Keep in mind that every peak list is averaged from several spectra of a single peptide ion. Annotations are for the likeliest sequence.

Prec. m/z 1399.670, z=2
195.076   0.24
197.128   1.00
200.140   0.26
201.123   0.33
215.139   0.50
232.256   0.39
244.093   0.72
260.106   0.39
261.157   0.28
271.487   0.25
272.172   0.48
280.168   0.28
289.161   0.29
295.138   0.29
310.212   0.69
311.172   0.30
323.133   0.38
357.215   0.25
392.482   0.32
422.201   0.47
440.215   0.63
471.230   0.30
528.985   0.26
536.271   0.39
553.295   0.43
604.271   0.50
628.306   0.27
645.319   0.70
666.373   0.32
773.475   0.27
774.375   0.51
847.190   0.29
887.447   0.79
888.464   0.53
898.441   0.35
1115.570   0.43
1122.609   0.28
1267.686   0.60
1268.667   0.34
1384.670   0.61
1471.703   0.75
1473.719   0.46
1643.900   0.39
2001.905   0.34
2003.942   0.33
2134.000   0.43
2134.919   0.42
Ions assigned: y2 +NR = 289.161, y5 +GEE = 604.271, y7 +GI = 774.375, y8 +I = 887.447, y10 +LD = 1115.570, y13 +PGD = 1384.670, y14 +S = 1471.703, y19 = 2001.905, b2 +EN = 244.093, b4 +PV = 440.215, b5 +L = 553.295, b6 +I = 666.373, b3-H2O = 323.133, b4-H2O = 422.201, b5-NH3 = 536.271, int. PVL = 310.212, int. NPV = 311.172, y8+i = 888.464
Peptide call: ENPVLIMGDMNISPGDLDIGIGEENR (good)
Calculated mass: 2797.3262 Da
Explained intensity: 45%
Residues whose order the peaks leave open: E1-N2, P3-V4, G8-I12, P14-D16, L17-D18, G20-I21, G22-E24, N25-R26

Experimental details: The sample analysed here came from Escherichia coli. Frag. method: HCD.